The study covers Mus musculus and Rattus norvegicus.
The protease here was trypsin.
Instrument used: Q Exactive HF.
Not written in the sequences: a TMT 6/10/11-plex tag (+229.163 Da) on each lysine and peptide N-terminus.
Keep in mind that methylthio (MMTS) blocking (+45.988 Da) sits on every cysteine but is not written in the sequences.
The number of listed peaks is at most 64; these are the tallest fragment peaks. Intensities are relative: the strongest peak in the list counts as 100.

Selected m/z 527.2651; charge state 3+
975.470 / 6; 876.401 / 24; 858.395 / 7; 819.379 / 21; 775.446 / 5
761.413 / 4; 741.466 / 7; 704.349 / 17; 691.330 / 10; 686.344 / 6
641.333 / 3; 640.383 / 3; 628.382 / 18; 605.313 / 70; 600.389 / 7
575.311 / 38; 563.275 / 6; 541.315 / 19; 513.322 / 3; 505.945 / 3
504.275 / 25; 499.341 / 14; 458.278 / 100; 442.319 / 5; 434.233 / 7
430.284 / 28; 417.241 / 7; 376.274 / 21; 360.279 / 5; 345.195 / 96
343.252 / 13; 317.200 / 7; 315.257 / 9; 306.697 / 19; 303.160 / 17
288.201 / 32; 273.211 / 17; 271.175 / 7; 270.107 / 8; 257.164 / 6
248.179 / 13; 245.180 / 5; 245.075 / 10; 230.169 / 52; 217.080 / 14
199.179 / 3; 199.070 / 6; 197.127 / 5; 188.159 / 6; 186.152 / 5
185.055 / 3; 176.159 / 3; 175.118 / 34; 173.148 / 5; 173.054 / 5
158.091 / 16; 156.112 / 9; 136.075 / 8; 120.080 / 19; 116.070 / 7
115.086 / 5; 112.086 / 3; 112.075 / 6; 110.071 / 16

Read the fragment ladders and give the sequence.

The neutral mass is 1578.773 Da for the 3+ precursor at m/z 527.2651.

In the y series, reading runs from the C-terminus and begins at water plus a proton (19.018):
y1 175.118: +156.100 = R
y2 288.201: +113.083 = L/I
y3 417.241: +129.040 = E
y4 504.275: +87.034 = S
y5 575.311: +71.036 = A
y6 704.349: +129.038 = E
y7 819.379: +115.030 = D
y8 876.401: +57.022 = G
y9 975.470: +99.069 = V
Subtract the last y ion from the whole peptide (MH+): 604.31 = an open gap

b series, N-terminal residue first, counted from a proton (1.007):
b1 345.195: +344.188 = D with the terminal +229.16
b2 458.278: +113.083 = L/I
b3 605.313: +147.035 = M(+15.99)

The sequence assigned to this spectrum is DLM[+15.9949]VGDEASELR, and its computed mass is 1578.776 Da. These steps cannot tell L from I.

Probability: 0.99
Identified fragments:
175.118	y1
288.201	y2
417.241	y3
504.275	y4
575.311	y5
704.349	y6
819.379	y7
876.401	y8
975.470	y9
345.195	b1
458.278	b2
605.313	b3
158.091	y1-NH3
271.175	y2-NH3
686.344	y6-H2O
858.395	y8-H2O
541.315	b3-CH4SO
640.383	b4-CH4SO
317.200	a1
430.284	a2
173.054	GD internal
199.070	SE-H2O internal
217.080	SE internal
245.075	DE internal
112.086	Imm-R-NH3
230.169	whole tag
Apparently also in the isolation window: LVGEIM[+15.9949]QETGTR, charge 3, m/z 526.95; its peaks: y4 434.233, b2 442.319, b3 499.341, y5 563.275, b4 628.382, y6 691.330, b5 741.466